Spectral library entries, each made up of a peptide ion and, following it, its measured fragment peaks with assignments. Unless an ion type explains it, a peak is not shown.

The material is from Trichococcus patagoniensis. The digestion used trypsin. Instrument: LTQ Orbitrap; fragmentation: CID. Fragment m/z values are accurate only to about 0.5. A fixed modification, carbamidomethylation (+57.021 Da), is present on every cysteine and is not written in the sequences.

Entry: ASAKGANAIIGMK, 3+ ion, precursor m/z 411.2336
277.9 12 y2
281.1 7 y5^2
335.1 20 y3
392.5 81 b9^2
405.3 8 parent-H2O^3
447.9 88 y4
449.3 16 b10^2
537.3 100 y11^2
580.6 29 y12^2
600.3 19 b7
784.3 26 b9
Assignment confidence: confident, 99%

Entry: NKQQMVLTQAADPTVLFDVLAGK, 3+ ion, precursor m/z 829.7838
499.1 22 b4
580.5 45 y11^2
607.4 32 b11^2
630.3 18 b5
638.0 32 y12^2
664.7 58 b12^2
713.0 37 b13^2
729.2 58 b6
749.4 40 y7
772.9 26 y15^2
804.4 31 b15-H2O^2
813.2 79 b15^2
842.1 43 b7
870.3 50 b16^2
879.7 17 y17^2
1000.7 33 b18^2
1107.5 18 b20^2
1133.7 13 b21-H2O^2
1142.6 36 b21^2 or b10
1159.6 100 y11
1328.5 32 b12
1416.6 14 y14
Assignment confidence: confident, 99%

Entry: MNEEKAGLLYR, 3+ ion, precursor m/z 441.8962
338.1 8 y2
374.9 3 b3
451.3 10 y3
475.2 11 y8^2
531.0 17 y9-H2O^2
539.9 39 y9^2
596.9 100 y10^2
621.4 4 y5
692.3 2 y6
Assignment confidence: confident, 99%

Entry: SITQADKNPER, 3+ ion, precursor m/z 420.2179
173.2 11 a2
200.9 10 b2 or y3^2
258.1 3 y4^2
322.3 2 y5^2
353.6 6 y9^3
401.1 7 y3
429.5 3 b8^2
479.2 5 y8^2
515.2 3 y4
521.1 9 y9-H2O^2 or y9-NH3^2
529.8 100 y9^2
Assignment confidence: confident, 99%

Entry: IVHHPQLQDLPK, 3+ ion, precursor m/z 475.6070
213.1 10 b2
534.7 18 b9^2
606.8 100 y10^2
Assignment confidence: probable, 90%